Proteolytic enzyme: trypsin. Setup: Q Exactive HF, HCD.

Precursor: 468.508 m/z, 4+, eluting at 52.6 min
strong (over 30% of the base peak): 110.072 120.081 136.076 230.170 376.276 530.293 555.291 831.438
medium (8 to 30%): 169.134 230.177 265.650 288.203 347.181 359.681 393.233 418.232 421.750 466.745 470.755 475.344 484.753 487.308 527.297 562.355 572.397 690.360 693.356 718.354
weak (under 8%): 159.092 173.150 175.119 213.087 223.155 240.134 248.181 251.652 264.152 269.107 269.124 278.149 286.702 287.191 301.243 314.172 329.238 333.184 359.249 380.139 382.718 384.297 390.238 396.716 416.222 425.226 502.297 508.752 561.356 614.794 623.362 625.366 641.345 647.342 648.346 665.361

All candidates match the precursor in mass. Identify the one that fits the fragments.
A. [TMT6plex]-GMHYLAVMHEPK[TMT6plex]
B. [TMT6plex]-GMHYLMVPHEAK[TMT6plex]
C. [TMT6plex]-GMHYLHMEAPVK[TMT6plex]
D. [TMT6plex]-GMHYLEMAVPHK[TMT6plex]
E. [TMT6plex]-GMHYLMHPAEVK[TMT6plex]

Which one? C, [TMT6plex]-GMHYLHMEAPVK[TMT6plex].

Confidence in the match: near certain, 99%
Fragment assignments:
- immonium H, 110.07
- immonium Y, 136.08
- cleaved tag, 230.17
- int MH, 269.11
- b3++, 278.15
- y3++, 286.70
- b1+, 287.19
- y1-NH3+, 359.25
- b4++, 359.68
- y1+, 376.28
- a2+, 390.24
- b5++, 416.22
- b2+, 418.23
- y2+, 475.34
- b6++, 484.75
- a3+, 527.30
- b3+, 555.29
- y3+, 572.40
- b8++, 614.79
- a4+, 690.36
- b4+, 718.35
- b5+, 831.44